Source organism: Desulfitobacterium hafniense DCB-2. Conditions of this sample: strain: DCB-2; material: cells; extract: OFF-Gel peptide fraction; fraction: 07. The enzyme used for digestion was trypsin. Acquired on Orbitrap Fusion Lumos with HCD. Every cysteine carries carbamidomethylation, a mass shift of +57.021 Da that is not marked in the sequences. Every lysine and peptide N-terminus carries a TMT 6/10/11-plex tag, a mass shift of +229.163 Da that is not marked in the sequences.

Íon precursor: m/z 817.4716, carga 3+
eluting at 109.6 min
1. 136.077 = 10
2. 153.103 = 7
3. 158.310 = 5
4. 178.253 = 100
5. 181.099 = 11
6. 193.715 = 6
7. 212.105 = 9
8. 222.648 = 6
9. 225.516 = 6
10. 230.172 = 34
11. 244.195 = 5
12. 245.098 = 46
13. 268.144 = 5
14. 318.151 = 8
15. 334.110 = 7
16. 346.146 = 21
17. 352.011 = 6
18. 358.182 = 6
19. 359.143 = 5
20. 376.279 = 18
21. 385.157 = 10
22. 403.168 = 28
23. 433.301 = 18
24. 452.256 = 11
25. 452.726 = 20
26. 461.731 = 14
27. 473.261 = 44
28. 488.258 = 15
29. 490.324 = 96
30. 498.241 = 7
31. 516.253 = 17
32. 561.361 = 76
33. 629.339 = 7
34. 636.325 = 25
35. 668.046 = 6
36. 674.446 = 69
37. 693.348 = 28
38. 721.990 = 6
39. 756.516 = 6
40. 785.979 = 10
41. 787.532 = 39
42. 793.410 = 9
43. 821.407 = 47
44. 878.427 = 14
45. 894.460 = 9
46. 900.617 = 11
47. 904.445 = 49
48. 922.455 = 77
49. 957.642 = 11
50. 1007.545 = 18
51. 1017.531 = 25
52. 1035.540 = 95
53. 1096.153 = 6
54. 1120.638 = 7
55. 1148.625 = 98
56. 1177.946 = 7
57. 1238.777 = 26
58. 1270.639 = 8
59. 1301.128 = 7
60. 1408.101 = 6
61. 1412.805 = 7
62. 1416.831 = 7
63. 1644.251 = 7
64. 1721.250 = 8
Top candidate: GADYGQTLLPM(ox)TGIILAGGK
Confidence: 99%
Calculated mass: 2449.3656 Da
Explained intensity: 74%
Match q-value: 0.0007
Protein match: Probable molybdenum cofactor guanylyltransferase (mobA, B8FNT0)
Observed mass: 2449.393 Da
Ion assignments: 136.077: imm Y, 230.172: tag ion, 245.098: PM(ox) internal, 346.146: PM(ox)T internal, 358.182: LPM(ox) internal, 376.279: y1, 403.168: PM(ox)TG internal, 433.301: y2, 473.261: b3, 490.324: y3, 516.253: PM(ox)TGI internal, 561.361: y4, 629.339: PM(ox)TGII internal, 636.325: b4, 674.446: y5, 693.348: b5, 787.532: y6, 793.410: a6, 821.407: b6, 894.460: a7, 900.617: y7, 904.445: b7-H2O, 922.455: b7, 957.642: y8, 1007.545: a8, 1017.531: b8-H2O, 1035.540: b8, 1120.638: a9, 1148.625: b9, 1238.777: y11-CH4SO